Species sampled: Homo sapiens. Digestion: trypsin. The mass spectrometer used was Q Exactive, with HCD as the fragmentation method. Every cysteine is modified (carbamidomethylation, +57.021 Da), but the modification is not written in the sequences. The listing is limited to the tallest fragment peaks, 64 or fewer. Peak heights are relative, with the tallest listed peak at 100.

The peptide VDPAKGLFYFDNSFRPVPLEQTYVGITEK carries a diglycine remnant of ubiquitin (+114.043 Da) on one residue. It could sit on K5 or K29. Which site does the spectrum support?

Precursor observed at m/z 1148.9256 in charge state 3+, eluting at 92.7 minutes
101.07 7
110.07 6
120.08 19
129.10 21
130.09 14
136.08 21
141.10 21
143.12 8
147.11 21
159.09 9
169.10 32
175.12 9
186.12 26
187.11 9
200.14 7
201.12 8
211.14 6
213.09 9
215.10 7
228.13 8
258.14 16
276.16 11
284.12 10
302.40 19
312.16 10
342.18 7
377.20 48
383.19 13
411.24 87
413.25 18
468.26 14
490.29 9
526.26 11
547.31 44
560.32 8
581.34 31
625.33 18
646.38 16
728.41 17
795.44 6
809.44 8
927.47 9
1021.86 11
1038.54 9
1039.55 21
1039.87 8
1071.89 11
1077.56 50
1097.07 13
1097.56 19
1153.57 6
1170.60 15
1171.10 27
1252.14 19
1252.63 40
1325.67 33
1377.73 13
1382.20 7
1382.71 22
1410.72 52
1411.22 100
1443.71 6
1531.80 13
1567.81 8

The fragment evidence, y3+ at 377.20, y5+ at 547.31 and y24++ at 1410.72, agrees with K5 but not with K29. K5 is the site: VDPAK(+114.04)GLFYFDNSFRPVPLEQTYVGITEK.

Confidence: 0.99
Labelled peaks:
mz,ion
101.07,imm Q
120.08,imm F
129.10,y1-H2O+
130.09,y1-NH3+
136.08,imm Y
141.10,int PA-CO
147.11,y1+
169.10,int PA
187.11,a2+
211.14,int PL
213.09,int DP
215.10,b2+
258.14,y2-H2O+
276.16,y2+
284.12,int DPA
312.16,b3+
377.20,y3+
383.19,b4+
411.24,int PAK(+114.04)
413.25,int K(+114.04)GL
468.26,int PAK(+114.04)G
490.29,y4+
526.26,int DPAK(+114.04)
547.31,y5+
560.32,int K(+114.04)GLF
581.34,int PAK(+114.04)GL
625.33,b5+
646.38,y6+
728.41,int PAK(+114.04)GLF
795.44,b7+
809.44,y7+
1038.54,y9+
1039.55,y18++
1077.56,y27+++
1097.07,y19++
1097.56,y19++ 13C
1170.60,y20++
1171.10,y20++ 13C
1252.14,y21++
1252.63,b10+
1325.67,y22++
1377.73,y12+
1382.20,y23++
1382.71,y23++ 13C
1410.72,y24++
1411.22,y24++ 13C
1531.80,y25++